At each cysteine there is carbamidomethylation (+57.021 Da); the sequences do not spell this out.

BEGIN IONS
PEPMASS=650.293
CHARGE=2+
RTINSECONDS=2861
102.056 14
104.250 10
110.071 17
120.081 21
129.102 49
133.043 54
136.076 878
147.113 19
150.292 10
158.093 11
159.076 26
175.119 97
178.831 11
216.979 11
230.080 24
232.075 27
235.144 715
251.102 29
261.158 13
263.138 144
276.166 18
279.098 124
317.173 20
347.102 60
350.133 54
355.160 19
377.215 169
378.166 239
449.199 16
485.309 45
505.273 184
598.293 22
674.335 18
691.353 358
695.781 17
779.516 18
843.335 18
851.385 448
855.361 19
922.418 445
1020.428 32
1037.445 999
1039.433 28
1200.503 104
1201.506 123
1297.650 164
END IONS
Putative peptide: VYDACWQTTR
Certainty: 0.99
Formula: C56H82N16O18S
Calculated monoisotopic mass: 1298.5714 Da
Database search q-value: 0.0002
From protein: GH20441p (Dmel\CG4691, Q9V3K5)
Position in protein: 68-77
Protein's organism: Drosophila melanogaster
Order taken from the database: none
Fragment matches: 133.043 (immonium C(cam)), 136.076 (immonium Y), 158.093 (y1-17), 175.119 (y1), 232.075 (int. AC), 235.144 (a2), 251.102 (int. YD-28), 263.138 (b2), 276.166 (y2), 279.098 (int. YD), 347.102 (int. DAC), 350.133 (int. YDA), 377.215 (y3), 378.166 (b3), 449.199 (b4), 505.273 (y4), 691.353 (y5), 851.385 (y6), 922.418 (y7), 1020.428 (y8-17), 1037.445 (y8), 1200.503 (y9), 1201.506 (y9 isotope)

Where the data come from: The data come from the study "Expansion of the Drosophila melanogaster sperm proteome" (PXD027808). The biological material was derived from Drosophila melanogaster. Recorded for this sample: strain: w1118; material: sperm from seminal vesicles; time: 7 days old; medium: cornmeal medium. The proteins had been digested by trypsin. Acquisition instrument: Q Exactive.